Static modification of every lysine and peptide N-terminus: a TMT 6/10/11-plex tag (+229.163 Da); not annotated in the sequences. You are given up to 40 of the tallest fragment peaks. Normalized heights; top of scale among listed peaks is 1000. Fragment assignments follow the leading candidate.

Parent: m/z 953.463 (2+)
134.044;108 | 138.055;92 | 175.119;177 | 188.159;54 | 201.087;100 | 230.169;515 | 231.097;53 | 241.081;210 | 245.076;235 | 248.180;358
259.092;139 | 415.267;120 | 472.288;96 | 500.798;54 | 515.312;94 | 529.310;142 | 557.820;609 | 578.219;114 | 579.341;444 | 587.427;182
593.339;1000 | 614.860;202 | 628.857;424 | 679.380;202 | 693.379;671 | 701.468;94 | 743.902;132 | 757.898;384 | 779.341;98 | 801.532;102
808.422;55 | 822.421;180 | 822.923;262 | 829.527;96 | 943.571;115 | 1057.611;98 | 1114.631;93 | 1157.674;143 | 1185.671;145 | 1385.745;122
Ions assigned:
y1 +D: 134.044
b1 +K: 587.427
b2 +N: 701.468
b3 +Q: 829.527
b5 +GG: 943.571
b7 +GG: 1057.611
b7++: 529.310
b8 +G: 1114.631
b8++: 557.820
b9 +A: 1185.671
b9++: 593.339
b10++ +A: 628.857
b11 +E: 1385.745
b11++: 693.379
b12++ +E: 757.898
b13++ +E: 822.421
y2-H2O: 245.076
a3: 801.532
a9: 1157.674
internal AE: 201.087
internal EE-CO: 231.097
internal EE-H2O: 241.081
internal EE: 259.092
tag ion: 230.169
b13++ iso1: 822.923
Best hit: KNQGGGGGAAEEEED
Confidence in the match: 0.99
Competing matches: -
Molecular formula: C71[13C]8H126N20[15N]2O32; Theoretical neutral mass: 1904.9118 Da; Intensity explained: 73%; Species: Drosophila melanogaster

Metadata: Species sampled: Drosophila melanogaster. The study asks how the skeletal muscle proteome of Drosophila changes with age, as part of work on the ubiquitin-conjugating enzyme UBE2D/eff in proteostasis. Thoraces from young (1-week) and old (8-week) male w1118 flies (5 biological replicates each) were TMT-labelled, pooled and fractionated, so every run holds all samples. Experimental condition: run type: fraction series; strain: w1118; material: thorax (skeletal muscle), male; mixed conditions: age 1 week and 8 weeks; fraction: 3. Proteins were cut into peptides with trypsin. The measurements used Orbitrap Fusion as the mass spectrometer and HCD for fragmentation.